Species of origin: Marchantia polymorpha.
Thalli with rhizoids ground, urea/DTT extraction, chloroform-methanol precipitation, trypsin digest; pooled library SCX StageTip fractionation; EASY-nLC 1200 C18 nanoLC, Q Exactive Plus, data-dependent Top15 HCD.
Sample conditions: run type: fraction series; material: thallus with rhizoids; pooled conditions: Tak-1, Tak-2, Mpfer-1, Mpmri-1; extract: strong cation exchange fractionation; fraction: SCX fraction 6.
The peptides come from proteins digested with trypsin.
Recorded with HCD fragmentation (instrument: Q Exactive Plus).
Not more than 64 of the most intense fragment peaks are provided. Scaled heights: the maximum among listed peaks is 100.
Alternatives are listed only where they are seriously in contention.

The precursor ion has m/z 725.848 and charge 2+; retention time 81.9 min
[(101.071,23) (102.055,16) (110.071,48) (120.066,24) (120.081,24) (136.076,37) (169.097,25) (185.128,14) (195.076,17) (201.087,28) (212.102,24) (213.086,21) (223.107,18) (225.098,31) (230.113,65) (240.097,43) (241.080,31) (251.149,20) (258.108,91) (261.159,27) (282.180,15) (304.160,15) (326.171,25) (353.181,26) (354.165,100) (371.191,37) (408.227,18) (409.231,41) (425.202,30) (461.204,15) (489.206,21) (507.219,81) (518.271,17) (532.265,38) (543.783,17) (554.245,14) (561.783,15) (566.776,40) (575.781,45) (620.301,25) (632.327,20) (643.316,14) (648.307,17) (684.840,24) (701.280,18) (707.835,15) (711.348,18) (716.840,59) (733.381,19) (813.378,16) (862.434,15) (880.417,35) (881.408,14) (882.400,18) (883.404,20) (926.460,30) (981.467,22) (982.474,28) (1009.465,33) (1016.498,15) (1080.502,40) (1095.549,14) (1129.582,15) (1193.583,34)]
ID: QELAEM[Oxidation]ILHSYT (0.99)
Share of listed intensity explained: 67%
Backbone bonds with an ion: 8 of 11
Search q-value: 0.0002
Source protein: Xylose isomerase (MARPO_0030s0071, A0A2R6X8B0)
Protein's organism: Marchantia polymorpha
Measured neutral mass: 1449.681 Da
Marked peaks: 101.071 = a1+, 102.055 = y1-H2O+, 110.071 = imm H, 120.066 = y1+, 136.076 = imm Y, 185.128 = internal LA, 201.087 = internal AE, 225.098 = internal HS, 230.113 = a2+, 240.097 = b2-H2O+, 241.080 = b2-NH3+, 251.149 = internal LH, 258.108 = b2+, 353.181 = b3-H2O+, 354.165 = b3-NH3+, 371.191 = b3+, 425.202 = b4-NH3+, 461.204 = internal LAEM[Oxidation], 489.206 = y4-H2O+, 507.219 = y4+, 532.265 = b9-H2O++, 554.245 = b5-NH3+, 575.781 = b10-H2O++, 620.301 = y5+, 701.280 = b6-NH3+, 716.840 = p-H2O++, 733.381 = y6+, 813.378 = b7-H2O+, 880.417 = y7+, 926.460 = b8-H2O+, 1009.465 = y8+, 1016.498 = y9-CH4SO+, 1080.502 = y9+, 1129.582 = y10-CH4SO+, 1193.583 = y10+